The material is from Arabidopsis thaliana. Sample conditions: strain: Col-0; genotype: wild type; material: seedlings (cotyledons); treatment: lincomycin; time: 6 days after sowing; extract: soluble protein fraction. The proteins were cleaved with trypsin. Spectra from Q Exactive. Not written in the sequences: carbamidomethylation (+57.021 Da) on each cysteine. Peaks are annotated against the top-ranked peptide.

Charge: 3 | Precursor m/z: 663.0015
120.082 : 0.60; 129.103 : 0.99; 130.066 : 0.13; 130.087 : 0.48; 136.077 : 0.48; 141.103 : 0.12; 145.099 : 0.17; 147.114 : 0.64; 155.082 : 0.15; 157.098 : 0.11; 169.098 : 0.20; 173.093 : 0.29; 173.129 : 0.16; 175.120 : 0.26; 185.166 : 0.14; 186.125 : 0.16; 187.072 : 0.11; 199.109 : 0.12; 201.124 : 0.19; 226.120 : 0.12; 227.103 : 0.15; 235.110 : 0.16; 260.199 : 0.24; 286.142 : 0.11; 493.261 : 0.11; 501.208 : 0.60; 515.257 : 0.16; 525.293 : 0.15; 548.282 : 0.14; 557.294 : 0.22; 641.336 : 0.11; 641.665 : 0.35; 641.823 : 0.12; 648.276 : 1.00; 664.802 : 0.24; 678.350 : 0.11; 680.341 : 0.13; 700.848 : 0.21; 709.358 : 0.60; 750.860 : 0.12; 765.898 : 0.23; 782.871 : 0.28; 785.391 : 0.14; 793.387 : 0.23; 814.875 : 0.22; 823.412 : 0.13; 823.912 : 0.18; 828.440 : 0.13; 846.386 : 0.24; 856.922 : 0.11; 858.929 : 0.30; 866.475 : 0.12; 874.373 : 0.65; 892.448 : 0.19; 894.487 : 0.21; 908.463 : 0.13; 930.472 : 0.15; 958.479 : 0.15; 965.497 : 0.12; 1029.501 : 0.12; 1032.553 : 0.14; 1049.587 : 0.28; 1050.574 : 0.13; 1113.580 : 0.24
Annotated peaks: 120.08 (Imm-F), 129.10 (y1-H2O), 130.09 (y1-NH3), 147.11 (y1), 169.10 (b2-NH3), 186.13 (b2), 226.12 (internal GPA), 260.20 (y2), 515.26 (y9 2+), 548.28 (b11 2+), 641.67 (prec-CH4SO 3+), 641.82 (y12 2+), 678.35 (y6), 793.39 (y7), 814.88 (b16 2+), 892.45 (y8), 894.49 (b10-CH4SO), 958.48 (b10), 1029.50 (y9)
Leading candidate: KGPAFGM[Oxidation]PGVHVDGM[Oxidation]DVLK [high]
PTMs: oxidation on M7 and oxidation on M15 | Elemental formula: C87H139N23O26S2 | Calculated mass: 1985.9703 Da | Precursor error: +6.2 ppm | Observed mass: 1985.983 Da